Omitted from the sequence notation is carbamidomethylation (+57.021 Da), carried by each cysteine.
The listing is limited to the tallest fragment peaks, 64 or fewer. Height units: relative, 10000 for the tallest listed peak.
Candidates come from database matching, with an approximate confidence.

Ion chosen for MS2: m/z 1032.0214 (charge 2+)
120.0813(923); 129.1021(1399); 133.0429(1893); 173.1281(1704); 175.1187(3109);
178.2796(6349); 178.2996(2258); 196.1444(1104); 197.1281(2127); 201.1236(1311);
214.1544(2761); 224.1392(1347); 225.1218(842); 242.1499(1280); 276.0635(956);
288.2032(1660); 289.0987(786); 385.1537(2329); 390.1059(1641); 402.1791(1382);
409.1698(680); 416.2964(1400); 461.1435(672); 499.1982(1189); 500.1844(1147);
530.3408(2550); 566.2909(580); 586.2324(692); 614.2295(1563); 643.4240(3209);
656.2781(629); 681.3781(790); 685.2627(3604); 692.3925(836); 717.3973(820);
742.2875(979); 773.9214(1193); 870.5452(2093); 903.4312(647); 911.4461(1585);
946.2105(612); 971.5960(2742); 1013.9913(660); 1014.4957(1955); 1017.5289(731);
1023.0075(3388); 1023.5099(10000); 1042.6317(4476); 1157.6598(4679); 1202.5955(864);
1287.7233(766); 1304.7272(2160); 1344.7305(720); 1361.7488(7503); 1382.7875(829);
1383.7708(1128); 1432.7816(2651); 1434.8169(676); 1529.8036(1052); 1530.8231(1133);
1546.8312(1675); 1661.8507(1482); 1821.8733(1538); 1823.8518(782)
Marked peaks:
175.12 → y1
288.20 → y2
416.30 → y3
530.34 → y4
643.42 → y5
870.55 → y7
971.60 → y8
1042.63 → y9
1157.66 → y10
1304.73 → y11
1361.75 → y12
681.38 → y12^2+
1432.78 → y13
1546.83 → y14
773.92 → y14^2+
1661.85 → y15
1821.87 → y16
911.45 → y16^2+
242.15 → b2
402.18 → b3
1344.73 → y12-17
1529.80 → y14-17
224.14 → b2-18
225.12 → b2-17
385.15 → b3-17
499.20 → b4-18
500.18 → b4-17
614.23 → b5-17
685.26 → b6-17
742.29 → b7-17
214.15 → a2
1023.01 → parent-18^2+
1023.51 → parent-17^2+
276.06 → internal CD
390.11 → internal CDN
461.14 → internal CDNA
120.08 → immonium F
133.04 → immonium C(cam)
Peptide matches:
1. QLCDNAGFDATNILNKLR	firm
Molecular formula: C87H143N27O29S; Monoisotopic mass: 2062.0266 Da; Intensity explained: 73%; Bond coverage: 15 of 17; Protein's organism: Mus musculus; Residues whose order the peaks leave open: Q1-L2, N12-I13

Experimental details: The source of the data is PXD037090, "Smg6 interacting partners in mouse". Species sampled: Mus musculus. Conditions of this sample: material: chromatoid body from testis; genotype: Smg6 germ-cell conditional knockout (Ngn3-Cre); extract: DDX4 immunoprecipitation (chromatoid body isolation). Proteins were cut into peptides with trypsin. Instrument = LTQ Orbitrap Elite; fragmentation = HCD.